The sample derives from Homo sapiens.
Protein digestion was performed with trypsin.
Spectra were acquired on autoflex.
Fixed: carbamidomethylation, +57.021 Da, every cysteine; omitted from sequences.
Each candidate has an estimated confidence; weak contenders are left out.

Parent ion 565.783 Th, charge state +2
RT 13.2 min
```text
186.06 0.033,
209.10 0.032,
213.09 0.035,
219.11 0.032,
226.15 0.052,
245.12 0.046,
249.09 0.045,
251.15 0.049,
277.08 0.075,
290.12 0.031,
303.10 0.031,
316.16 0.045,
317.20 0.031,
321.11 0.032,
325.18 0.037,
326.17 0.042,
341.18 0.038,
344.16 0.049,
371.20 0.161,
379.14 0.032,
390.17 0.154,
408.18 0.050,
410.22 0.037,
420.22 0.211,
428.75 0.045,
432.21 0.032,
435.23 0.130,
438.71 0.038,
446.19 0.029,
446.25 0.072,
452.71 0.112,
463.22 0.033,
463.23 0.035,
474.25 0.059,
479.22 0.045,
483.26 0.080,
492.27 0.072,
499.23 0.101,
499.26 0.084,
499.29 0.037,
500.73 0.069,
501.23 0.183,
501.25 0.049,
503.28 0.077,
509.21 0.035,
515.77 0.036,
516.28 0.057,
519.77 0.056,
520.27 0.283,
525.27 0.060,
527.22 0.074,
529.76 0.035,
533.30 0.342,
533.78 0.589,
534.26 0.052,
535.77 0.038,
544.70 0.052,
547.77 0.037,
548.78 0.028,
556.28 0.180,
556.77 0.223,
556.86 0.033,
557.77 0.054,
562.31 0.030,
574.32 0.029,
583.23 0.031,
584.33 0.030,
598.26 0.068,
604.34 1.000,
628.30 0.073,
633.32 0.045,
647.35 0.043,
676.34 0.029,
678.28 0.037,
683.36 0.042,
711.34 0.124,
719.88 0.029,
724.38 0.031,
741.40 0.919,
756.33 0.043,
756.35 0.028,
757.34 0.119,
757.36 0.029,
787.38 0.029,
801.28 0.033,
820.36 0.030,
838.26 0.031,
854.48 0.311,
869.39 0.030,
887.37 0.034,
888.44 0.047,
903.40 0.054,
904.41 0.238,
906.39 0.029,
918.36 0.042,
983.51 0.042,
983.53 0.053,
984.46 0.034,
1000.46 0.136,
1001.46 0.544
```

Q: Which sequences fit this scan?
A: M(ox)ELHALSTGR - near certain

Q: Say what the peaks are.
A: {"209.10": "HA internal", "249.09": "a2+", "277.08": "b2+", "316.16": "y3-NH3+", "326.17": "b3-CH4SO+", "371.20": "y7++", "390.17": "b3+", "420.22": "y4+", "463.23": "b4-CH4SO+", "483.26": "y9-H2O++", "492.27": "y9++", "499.23": "a4+", "509.21": "b4-H2O+", "516.28": "y5-NH3+", "527.22": "b4+", "533.30": "y5+", "533.78": "precursor-CH4SO++", "556.77": "precursor-H2O++", "598.26": "b5+", "604.34": "y6+", "647.35": "b6-CH4SO+", "711.34": "b6+", "724.38": "y7-NH3+", "741.40": "y7+", "854.48": "y8+", "983.53": "y9+"}

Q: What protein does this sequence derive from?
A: Proteasome subunit beta type-10 (PSMB10, P40306), residues 102 to 111.

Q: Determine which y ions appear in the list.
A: y4, y5, y6, y7, y8 and y9.

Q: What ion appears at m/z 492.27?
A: m/z 492.27 represents y9++, namely the last 9 residues (ELHALSTGR), charge 2+.